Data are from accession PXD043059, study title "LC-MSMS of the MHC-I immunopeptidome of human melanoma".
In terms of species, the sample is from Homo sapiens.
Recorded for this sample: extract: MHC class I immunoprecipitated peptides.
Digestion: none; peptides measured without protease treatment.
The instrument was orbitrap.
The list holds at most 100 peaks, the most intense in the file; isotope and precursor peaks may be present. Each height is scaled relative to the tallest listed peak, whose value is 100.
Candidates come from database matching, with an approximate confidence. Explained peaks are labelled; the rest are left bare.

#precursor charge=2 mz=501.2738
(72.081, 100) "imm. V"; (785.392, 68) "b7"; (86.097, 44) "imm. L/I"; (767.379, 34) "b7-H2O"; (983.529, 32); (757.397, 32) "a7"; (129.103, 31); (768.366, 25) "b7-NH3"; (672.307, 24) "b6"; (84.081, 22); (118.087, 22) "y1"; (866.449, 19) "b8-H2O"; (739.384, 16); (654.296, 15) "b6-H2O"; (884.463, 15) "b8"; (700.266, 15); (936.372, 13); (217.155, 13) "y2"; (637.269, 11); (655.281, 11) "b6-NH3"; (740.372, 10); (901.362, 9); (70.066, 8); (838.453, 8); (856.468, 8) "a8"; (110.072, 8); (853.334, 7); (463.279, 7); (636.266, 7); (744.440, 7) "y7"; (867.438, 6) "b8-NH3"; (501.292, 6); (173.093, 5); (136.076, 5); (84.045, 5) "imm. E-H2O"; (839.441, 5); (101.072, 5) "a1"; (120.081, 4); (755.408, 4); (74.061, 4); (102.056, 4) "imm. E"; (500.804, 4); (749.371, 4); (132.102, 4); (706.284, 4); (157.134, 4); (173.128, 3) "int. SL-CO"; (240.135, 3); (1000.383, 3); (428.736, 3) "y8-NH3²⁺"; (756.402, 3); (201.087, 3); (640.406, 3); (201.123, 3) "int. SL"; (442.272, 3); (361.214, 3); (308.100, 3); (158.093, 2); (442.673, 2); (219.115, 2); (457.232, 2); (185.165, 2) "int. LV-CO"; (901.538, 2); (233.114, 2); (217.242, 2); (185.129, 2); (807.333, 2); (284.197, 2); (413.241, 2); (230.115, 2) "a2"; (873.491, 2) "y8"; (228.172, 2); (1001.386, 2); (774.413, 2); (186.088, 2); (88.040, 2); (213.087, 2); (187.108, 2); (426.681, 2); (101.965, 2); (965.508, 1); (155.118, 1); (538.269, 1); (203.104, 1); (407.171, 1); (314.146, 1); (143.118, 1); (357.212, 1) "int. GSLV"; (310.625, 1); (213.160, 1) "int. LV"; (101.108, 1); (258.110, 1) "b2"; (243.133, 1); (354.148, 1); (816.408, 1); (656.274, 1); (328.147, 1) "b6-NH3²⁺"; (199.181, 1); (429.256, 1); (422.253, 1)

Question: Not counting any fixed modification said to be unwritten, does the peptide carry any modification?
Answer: No modification to report.

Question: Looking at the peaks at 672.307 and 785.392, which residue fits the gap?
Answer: Spacing 113.085 -> leucine or isoleucine (L/I), residue mass 113.084.

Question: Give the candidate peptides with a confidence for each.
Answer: QENRGSLVV (prob. 0.99)

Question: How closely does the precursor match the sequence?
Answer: The computed m/z is 501.2724; the error is therefore +2.9 ppm.

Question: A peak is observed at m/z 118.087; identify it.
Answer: The ion observed at m/z 118.087 is y1. It represents the last residue (V), charge 1+.